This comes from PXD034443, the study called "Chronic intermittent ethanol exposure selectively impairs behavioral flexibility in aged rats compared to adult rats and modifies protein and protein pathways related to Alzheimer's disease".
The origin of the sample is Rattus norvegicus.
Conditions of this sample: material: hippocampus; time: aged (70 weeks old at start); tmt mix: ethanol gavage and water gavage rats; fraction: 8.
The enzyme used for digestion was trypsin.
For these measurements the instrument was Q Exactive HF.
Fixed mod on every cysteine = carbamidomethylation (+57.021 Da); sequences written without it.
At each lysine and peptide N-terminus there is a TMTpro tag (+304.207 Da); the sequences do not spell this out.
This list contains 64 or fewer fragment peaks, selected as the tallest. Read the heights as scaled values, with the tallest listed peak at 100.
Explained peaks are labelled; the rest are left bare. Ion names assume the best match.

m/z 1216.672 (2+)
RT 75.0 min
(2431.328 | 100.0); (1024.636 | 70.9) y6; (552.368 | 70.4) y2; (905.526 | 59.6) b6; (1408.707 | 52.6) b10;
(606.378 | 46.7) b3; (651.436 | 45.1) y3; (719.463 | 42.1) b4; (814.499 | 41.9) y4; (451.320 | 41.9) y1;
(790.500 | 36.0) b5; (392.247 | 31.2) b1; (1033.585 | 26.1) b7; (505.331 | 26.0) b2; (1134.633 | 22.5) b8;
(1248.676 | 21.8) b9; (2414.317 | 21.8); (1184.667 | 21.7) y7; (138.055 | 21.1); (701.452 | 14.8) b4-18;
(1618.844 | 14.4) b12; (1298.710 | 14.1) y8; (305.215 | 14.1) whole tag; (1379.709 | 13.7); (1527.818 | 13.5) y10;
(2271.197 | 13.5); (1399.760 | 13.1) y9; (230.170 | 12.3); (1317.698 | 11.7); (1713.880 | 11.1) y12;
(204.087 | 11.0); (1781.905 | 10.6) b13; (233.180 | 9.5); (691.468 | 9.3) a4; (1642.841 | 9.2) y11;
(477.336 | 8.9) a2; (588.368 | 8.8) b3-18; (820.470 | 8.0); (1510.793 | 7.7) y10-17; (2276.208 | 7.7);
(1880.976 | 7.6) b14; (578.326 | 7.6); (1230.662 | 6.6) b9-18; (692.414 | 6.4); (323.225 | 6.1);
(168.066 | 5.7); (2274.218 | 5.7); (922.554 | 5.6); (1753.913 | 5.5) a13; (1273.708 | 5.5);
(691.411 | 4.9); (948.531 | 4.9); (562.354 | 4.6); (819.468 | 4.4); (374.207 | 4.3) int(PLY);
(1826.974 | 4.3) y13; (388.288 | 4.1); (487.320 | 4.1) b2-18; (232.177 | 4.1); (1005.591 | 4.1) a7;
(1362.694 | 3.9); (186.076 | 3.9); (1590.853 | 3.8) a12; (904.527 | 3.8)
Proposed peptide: SITIAN[+0.9840]QTNCPLYVTK 99%
Monoisotopic mass: 2431.3278 Da
Share of listed intensity explained: 73%
Protein: Dihydropyrimidinase-related protein 2 (Dpysl2, P47942)
Location: 239-254
Species: Rattus norvegicus
Residues whose order the peaks leave open: P11-L12